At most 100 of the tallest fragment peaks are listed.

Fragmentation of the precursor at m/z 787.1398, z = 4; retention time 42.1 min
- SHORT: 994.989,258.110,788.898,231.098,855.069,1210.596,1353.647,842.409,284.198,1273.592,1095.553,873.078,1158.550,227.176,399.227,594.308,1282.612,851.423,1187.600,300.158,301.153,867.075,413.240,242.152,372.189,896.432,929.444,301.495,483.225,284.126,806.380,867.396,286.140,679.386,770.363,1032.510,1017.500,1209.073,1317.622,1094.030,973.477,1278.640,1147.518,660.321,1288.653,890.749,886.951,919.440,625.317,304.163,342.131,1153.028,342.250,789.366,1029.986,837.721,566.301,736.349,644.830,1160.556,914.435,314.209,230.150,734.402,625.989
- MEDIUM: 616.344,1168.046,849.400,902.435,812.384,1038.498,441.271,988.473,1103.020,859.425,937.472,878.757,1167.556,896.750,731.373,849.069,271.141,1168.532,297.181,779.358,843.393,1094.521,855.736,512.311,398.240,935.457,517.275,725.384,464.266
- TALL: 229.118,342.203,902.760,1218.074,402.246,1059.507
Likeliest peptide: DLLVAAQTEESDTAREQTKAEQDVDQVR [secure]
Calculated monoisotopic mass: 3144.5171 Da; Backbone bonds with an ion: 22 of 27; Neutral mass: 3144.530 Da
Explained peaks:
internal LL 227.176
b2 229.118
internal TK 230.150
internal TE 231.098
internal VAA 242.152
internal EQ 258.110
internal AAQ 271.141
internal LVA 284.198
y5-NH3^2 300.158
internal AQT 301.153
a3 314.209
b3 342.203
internal AAQT 372.189
y3 402.246
b4 441.271
b5 512.311
y4 517.275
y10^2 594.308
y5 616.344
y16^3 625.317
y11^2 644.830
y6 731.373
y21^3 812.384
y7-NH3 842.409
y14^2 851.423
y22^3 855.069
y7 859.425
y23^3 878.757
y15^2 886.951
y24^3 902.435
b17^2 929.444
y25^3 935.457
y16^2 937.472
y8 988.473
y17^2 994.989
y18-NH3^2 1029.986
y18^2 1038.498
y9 1059.507
y19-H2O^2 1094.030
y19-NH3^2 1094.521
y19^2 1103.020
y20-H2O^2 1158.550
y20^2 1167.556
y10 1187.600
y21-H2O^2 1209.073
y21^2 1218.074
y22-NH3^2 1273.592
y11 1288.653
y23^2 1317.622

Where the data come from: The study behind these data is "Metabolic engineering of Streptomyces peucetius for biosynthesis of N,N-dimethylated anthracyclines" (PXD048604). The biological source of the sample is Streptomyces peucetius subsp. caesius. Digestion was done with trypsin. The peptide ions were fragmented by HCD; the mass spectrometer was Q Exactive HF.